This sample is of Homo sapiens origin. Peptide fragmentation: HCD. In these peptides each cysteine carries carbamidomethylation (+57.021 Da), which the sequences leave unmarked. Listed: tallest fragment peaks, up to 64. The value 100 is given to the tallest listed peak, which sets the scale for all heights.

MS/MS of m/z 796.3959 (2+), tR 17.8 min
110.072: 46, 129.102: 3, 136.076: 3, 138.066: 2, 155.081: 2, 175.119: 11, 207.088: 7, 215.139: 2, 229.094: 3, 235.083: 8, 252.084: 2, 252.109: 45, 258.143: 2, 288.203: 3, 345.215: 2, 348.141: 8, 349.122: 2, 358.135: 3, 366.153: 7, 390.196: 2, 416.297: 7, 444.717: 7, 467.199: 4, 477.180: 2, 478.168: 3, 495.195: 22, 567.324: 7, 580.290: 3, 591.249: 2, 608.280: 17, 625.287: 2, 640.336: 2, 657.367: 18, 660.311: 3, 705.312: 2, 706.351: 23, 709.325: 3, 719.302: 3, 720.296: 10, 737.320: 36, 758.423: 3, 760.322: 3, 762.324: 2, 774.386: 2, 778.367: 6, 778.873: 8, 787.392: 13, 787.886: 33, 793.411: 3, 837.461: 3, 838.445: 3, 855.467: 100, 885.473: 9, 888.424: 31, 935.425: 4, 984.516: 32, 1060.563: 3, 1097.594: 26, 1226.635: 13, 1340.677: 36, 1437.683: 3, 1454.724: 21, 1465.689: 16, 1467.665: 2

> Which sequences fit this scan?
HNNELEPTPGNTLR 0.99

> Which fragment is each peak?
110.072 [imm(H)] | 155.081 [PG internal] | 175.119 [y1] | 215.139 [TL internal] | 229.094 [NN internal] | 235.083 [b2-NH3] | 252.109 [b2] | 288.203 [y2] | 348.141 [b3-H2O] | 349.122 [b3-NH3] | 358.135 [NNE internal] | 366.153 [b3] | 467.199 [a4] | 477.180 [b4-H2O] | 478.168 [b4-NH3] | 495.195 [b4] | 591.249 [b5-NH3] | 608.280 [b5] | 640.336 [y6-NH3] | 657.367 [y6] | 709.325 [a6] | 720.296 [b6-NH3] | 737.320 [b6] | 758.423 [y7] | 787.392 [precursor-H2O++] | 787.886 [precursor-NH3++] | 837.461 [y8-H2O] | 838.445 [y8-NH3] | 855.467 [y8] | 935.425 [b8] | 984.516 [y9] | 1097.594 [y10] | 1226.635 [y11] | 1340.677 [y12] | 1437.683 [y13-NH3] | 1454.724 [y13]